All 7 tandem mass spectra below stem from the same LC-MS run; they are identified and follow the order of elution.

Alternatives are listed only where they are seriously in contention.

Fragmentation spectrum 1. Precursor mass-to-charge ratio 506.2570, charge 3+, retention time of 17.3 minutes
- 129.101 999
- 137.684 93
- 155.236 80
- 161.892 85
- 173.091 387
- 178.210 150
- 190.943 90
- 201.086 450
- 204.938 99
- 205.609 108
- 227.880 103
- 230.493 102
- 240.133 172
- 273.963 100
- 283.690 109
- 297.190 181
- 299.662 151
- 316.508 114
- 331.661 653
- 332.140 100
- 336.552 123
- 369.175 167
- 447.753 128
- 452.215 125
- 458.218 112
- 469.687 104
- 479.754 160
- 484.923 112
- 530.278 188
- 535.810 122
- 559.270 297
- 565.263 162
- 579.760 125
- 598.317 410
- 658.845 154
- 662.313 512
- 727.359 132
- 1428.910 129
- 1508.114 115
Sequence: AEEKTPAKPAEAM[Oxidation]K
Probability correct: 0.90
Chemical formula: C64H109N17O23S; Cleavages seen: 6 of 13; Protein: AsmA family protein (Fjoh_1716, A5FJ68); Position in protein: 528-541; Precursor neutral mass: 1515.749 Da; Residues the ladder does not order: A1-E2, E3-K4, P6-A7, A10-K14
Annotation: y5 = 565.263 | y6 = 662.313 | y6^2+ = 331.661 | y9^2+ = 479.754 | y10^2+ = 530.278 | y12^2+ = 658.845 | b2 = 201.086 | b4 = 458.218 | b5 = 559.270 | b7 = 727.359 | y1-18 = 129.101 | y6-64 = 598.317 | y6-64^2+ = 299.662 | y9-64^2+ = 447.753 | a2 = 173.091 | p-64^3+ = 484.923 | internal PAK = 297.190 | internal PAEA = 369.175

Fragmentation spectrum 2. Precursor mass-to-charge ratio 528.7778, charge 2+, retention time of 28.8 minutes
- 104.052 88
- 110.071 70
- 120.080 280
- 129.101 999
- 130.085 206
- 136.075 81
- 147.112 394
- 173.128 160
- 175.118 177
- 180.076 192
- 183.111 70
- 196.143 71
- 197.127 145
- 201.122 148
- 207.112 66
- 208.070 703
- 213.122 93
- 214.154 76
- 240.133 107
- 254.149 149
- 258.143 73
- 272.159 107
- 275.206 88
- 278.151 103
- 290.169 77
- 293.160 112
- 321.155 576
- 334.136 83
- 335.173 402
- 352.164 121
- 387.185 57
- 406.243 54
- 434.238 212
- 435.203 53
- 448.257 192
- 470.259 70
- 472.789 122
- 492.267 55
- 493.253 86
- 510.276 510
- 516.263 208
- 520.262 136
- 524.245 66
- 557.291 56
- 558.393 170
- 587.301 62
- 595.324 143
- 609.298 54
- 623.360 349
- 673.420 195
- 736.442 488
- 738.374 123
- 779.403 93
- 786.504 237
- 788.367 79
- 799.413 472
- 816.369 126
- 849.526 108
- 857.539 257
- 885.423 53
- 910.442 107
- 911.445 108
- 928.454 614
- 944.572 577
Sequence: KEGFFIGMK
Probability correct: 0.99
Chemical formula: C50H77N11O12S; Cleavages seen: 7 of 8; Protein: Proline dehydrogenase (Fjoh_2814, A5FG39); Position in protein: 232-240; Precursor neutral mass: 1055.541 Da; Residues the ladder does not order: G3-F4
Annotation: y1 = 147.112 | y2 = 278.151 | y3 = 335.173 | y4 = 448.257 | y5 = 595.324 | y7 = 799.413 | y8 = 928.454 | b2 = 258.143 | b5 = 609.298 | b7 = 779.403 | b8 = 910.442 | y1-18 = 129.101 | y1-17 = 130.085 | b2-18 = 240.133 | p-17^2+ = 520.262 | internal EGF = 334.136 | internal GFF = 352.164 | immonium M = 104.052 | immonium F = 120.080 | b8 iso1 = 911.445
Probably co-isolated: ISALDLGIKK (2+, m/z 529.33): b2 = 201.122 | b3 = 272.159 | y2 = 275.206 | y5 = 558.393 | y6 = 673.420 | y7 = 786.504 | y8 = 857.539 | y9 = 944.572

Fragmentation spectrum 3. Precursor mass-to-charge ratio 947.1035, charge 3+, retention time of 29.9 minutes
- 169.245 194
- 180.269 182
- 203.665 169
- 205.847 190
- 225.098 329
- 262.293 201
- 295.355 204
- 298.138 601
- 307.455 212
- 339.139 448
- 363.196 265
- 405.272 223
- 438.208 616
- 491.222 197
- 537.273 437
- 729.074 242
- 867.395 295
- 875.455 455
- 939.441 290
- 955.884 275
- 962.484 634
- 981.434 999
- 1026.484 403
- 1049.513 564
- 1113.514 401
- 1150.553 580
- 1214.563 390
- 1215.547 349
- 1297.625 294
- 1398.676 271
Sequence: SHNVVSNENPAEVTFTSSGTTGM[Oxidation]ITSR
Probability correct: 0.90
Chemical formula: C116H187N35O46S; Cleavages seen: 10 of 26; Protein: Acyl-protein synthetase LuxE domain-containing protein (Fjoh_0548, A5FMH9); Position in protein: 64-90; Precursor neutral mass: 2838.289 Da; Residues the ladder does not order: S1-H2, S6-E8, P10-F15, S18-I24, T25-R27
Annotation: y3 = 363.196 | y10 = 1026.484 | y11 = 1113.514 | y12 = 1214.563 | b2 = 225.098 | b3 = 339.139 | b4 = 438.208 | b5 = 537.273 | b8 = 867.395 | b9 = 981.434 | b9^2+ = 491.222 | y9-64 = 875.455 | y10-64 = 962.484 | y11-64 = 1049.513 | y13-64 = 1297.625 | y14-64 = 1398.676 | internal PAE = 298.138

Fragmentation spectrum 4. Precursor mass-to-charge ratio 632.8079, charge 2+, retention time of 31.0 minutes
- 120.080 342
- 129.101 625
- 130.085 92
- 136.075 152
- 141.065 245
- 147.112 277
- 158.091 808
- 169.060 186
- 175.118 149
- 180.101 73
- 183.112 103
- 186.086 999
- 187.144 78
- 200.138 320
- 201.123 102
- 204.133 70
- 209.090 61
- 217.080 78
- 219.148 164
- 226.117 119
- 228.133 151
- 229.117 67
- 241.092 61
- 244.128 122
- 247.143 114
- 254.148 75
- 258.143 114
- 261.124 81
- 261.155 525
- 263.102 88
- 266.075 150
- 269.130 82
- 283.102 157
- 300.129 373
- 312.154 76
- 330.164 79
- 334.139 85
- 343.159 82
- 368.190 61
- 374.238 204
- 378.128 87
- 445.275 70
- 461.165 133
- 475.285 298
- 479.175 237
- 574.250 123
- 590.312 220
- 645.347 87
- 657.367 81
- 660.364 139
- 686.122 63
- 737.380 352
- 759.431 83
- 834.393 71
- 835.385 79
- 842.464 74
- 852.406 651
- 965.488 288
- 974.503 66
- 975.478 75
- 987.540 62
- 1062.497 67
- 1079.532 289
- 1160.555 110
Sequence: NANIDFDTLNK
Probability correct: 0.99
Chemical formula: C54H85N15O20; Cleavages seen: 9 of 10; Protein: Beta-ketoacyl-ACP synthase II (Fjoh_4313, A5FBV0); Position in protein: 272-282; Precursor neutral mass: 1263.601 Da; Residues the ladder does not order: N1-A2
Annotation: y1 = 147.112 | y2 = 261.155 | y3 = 374.238 | y4 = 475.285 | y5 = 590.312 | y6 = 737.380 | y7 = 852.406 | y8 = 965.488 | y9 = 1079.532 | b2 = 186.086 | b3 = 300.129 | y1-18 = 129.101 | y1-17 = 130.085 | y2-17 = 244.128 | y7-18 = 834.393 | y7-17 = 835.385 | y9-17 = 1062.497 | b2-17 = 169.060 | b3-17 = 283.102 | a2 = 158.091 | internal NI-28 = 200.138 | internal ID-28 = 201.123 | internal DT = 217.080 | internal NI = 228.133 | internal ID = 229.117 | internal DF = 263.102 | internal DTL-18 = 312.154 | internal DTL = 330.164 | internal NID = 343.159 | internal DFD = 378.128 | internal DFDT = 479.175 | immonium F = 120.080

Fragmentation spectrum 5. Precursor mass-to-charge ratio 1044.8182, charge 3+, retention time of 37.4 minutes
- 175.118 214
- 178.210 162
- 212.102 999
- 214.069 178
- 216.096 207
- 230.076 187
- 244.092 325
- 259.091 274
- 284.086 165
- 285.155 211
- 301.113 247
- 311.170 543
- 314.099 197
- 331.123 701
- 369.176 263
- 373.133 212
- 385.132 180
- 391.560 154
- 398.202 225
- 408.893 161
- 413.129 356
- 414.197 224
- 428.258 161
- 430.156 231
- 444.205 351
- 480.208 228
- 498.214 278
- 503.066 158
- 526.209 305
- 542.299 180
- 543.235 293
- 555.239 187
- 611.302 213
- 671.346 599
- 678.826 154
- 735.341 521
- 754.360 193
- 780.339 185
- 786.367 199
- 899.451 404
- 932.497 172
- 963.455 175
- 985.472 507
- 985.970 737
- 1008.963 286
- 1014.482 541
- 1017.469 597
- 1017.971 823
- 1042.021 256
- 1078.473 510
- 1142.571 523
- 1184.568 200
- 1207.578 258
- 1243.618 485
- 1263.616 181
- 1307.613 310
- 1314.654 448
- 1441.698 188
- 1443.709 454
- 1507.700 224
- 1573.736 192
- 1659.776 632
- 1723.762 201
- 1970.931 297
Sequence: LGNEELTNDIPNVSEEATKDLDENGM[Oxidation]IR
Probability correct: 0.90
Chemical formula: C128H210N36O53S; Cleavages seen: 11 of 27; Protein: DNA-directed RNA polymerase subunit beta (rpoB, A5FIJ3); Position in protein: 810-837; Precursor neutral mass: 3131.433 Da; Residues the ladder does not order: L1-N3, L6-I10, P11-V13, S14-E15, E16-A17, T18-K19, L21-D22, E23-I27
Annotation: y1 = 175.118 | y6 = 735.341 | y8 = 963.455 | y9 = 1078.473 | y11 = 1307.613 | y13 = 1507.700 | y13^2+ = 754.360 | y15 = 1723.762 | y18^2+ = 1017.469 | b3 = 285.155 | b4 = 414.197 | b5 = 543.235 | y4-64 = 428.258 | y5-64 = 542.299 | y6-64 = 671.346 | y7-64 = 786.367 | y8-64 = 899.451 | y9-64 = 1014.482 | y10-64 = 1142.571 | y11-64 = 1243.618 | y12-64 = 1314.654 | y13-64 = 1443.709 | y15-64 = 1659.776 | y18-64^2+ = 985.472 | y18-17^2+ = 1008.963 | b5-17 = 526.209 | internal GNE = 301.113 | internal PNV = 311.170 | internal TND = 331.123 | internal NEE = 373.133 | internal PNVS = 398.202 | internal GNEE = 430.156 | internal LTND = 444.205 | y18-64^2+ iso1 = 985.970 | y18^2+ iso1 = 1017.971

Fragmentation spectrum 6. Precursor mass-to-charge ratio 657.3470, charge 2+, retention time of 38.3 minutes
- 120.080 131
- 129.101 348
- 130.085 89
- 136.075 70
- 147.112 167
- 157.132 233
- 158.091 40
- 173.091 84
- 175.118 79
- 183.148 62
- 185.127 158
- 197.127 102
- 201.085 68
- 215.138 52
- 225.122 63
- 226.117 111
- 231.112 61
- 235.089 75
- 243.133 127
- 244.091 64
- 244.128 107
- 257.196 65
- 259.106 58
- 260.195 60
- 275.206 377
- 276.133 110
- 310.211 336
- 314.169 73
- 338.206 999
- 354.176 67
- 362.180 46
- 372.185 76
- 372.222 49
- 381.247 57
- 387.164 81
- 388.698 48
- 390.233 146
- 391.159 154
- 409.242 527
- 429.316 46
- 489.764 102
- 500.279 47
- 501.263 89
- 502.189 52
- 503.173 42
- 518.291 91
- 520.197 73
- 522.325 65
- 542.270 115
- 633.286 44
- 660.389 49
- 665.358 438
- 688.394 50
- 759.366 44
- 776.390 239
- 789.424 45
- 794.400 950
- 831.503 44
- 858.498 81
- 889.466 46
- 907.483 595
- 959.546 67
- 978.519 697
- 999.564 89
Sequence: AENPIETIADLK
Probability correct: 0.90
Chemical formula: C57H96N14O21; Cleavages seen: 6 of 11; Protein: Ribulose-phosphate 3-epimerase (rpe, A5FK05); Position in protein: 204-215; Precursor neutral mass: 1312.679 Da; Residues the ladder does not order: A1-E2, P4-I5, T7-D10
Annotation: y1 = 147.112 | y2 = 260.195 | y6 = 660.389 | y7 = 789.424 | y9 = 999.564 | b2 = 201.085 | y1-18 = 129.101 | y1-17 = 130.085 | a2 = 173.091

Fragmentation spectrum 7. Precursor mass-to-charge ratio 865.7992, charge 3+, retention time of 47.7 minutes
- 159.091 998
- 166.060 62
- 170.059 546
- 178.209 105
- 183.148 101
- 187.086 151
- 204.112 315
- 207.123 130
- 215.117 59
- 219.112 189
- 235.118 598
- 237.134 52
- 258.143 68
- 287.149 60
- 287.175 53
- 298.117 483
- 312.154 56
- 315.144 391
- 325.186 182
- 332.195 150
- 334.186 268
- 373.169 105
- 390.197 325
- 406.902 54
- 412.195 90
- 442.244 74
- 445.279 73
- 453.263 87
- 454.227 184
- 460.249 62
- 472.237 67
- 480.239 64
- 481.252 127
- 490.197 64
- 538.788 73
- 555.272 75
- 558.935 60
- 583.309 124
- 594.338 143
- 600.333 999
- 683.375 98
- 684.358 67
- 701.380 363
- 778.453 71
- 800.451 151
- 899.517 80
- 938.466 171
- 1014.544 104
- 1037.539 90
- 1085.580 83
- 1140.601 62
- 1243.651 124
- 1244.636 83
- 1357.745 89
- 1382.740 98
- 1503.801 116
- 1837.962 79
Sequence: WQFALIPHVFLSAADVVTPLNEK
Probability correct: 0.90
Chemical formula: C124H187N29O32; Cleavages seen: 10 of 22; Protein: Alginate export domain-containing protein (Fjoh_4630, A5FAZ5); Position in protein: 331-353; Precursor neutral mass: 2594.376 Da; Residues the ladder does not order: W1-Q2, F3-V9, F10-L11, S12-A13, P19-L20, N21-K23
Annotation: y3 = 390.197 | y5 = 600.333 | y6 = 701.380 | y7 = 800.451 | y8 = 899.517 | y9 = 1014.544 | y10 = 1085.580 | y12 = 1243.651 | y14 = 1503.801 | b2 = 315.144 | y2-18 = 258.143 | y3-17 = 373.169 | y5-17 = 583.309 | y6-18 = 683.375 | y6-17 = 684.358 | b2-17 = 298.117 | a2 = 287.149 | internal PH-28 = 207.123 | internal FA = 219.112 | internal PH = 235.118 | internal HV = 237.134 | internal PLN = 325.186 | internal FAL = 332.195 | internal PHV = 334.186 | internal FALI = 445.279 | internal PLNE = 454.227 | internal PHVF = 481.252 | internal PHVFL = 594.338 | immonium W = 159.091

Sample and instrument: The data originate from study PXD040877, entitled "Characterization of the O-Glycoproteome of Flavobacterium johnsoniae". The sample under study is from Flavobacterium johnsoniae UW101. Cells fractionated into membrane, soluble and culture fluid; SDS-PAGE, 12 gel bands excised, in-gel trypsin digestion; label-free LC-MS/MS on Orbitrap Fusion Lumos. Experimental condition: strain: UW101; material: soluble fraction; extract: SDS-PAGE gel bands, trypsin digest. Cleaved with trypsin. Run on Orbitrap Fusion Lumos.